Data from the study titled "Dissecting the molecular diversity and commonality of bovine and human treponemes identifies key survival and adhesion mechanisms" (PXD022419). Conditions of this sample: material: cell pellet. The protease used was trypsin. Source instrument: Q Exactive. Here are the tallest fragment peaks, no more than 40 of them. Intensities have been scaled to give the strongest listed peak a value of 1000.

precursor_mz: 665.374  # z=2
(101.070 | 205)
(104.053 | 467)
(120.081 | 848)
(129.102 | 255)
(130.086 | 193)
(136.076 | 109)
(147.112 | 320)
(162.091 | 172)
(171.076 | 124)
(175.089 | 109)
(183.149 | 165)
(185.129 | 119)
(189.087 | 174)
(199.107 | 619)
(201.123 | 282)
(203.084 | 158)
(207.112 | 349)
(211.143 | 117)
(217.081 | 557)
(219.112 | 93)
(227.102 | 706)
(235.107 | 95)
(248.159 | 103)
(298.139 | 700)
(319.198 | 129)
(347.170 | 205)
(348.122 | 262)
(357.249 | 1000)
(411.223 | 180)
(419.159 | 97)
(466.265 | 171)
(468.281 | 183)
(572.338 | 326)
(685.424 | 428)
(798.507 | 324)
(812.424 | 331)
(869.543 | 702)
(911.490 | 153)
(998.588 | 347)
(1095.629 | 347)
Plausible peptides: {"FSPEALLSQPLK": 0.99}
Chemical formula: C62H100N14O18
Monoisotopic mass: 1328.7340 Da
Protein match: 6-bladed beta-propeller (HMPREF9195_01693, A0AA87TE89)
Residues: 521-532
Measured neutral mass: 1328.733 Da
Residues the ladder does not order: F1-S2, S8-Q9, P10-L11
Assignments:
  357.249 y(3)+
  120.081 imm(F)
  227.102 int. PE
  869.543 y(8)+
  298.139 int. PEA
  199.107 int. PE-CO
  685.424 y(6)+
  207.112 a(2)+
  998.588 y(9)+
  1095.629 y(10)+
  572.338 y(5)+
  798.507 y(7)+
  147.112 y(1)+
  201.123 int. LS
  129.102 y(1)-H2O+
  101.070 imm(Q)
  130.086 y(1)-NH3+
  468.281 y(4)-NH3+
  411.223 int. PEAL
  183.149 int. PL-CO
  185.129 int. AL
  211.143 int. PL
  235.107 b(2)+
Probable second peptide in the scan: TDMAVFAQFATK/2 at m/z 665.33, with b(2)+ 217.081, y(2)+ 248.159, y(3)+ 319.198, b(3)+ 348.122, b(4)+ 419.159, y(4)+ 466.265, y(7)+ 812.424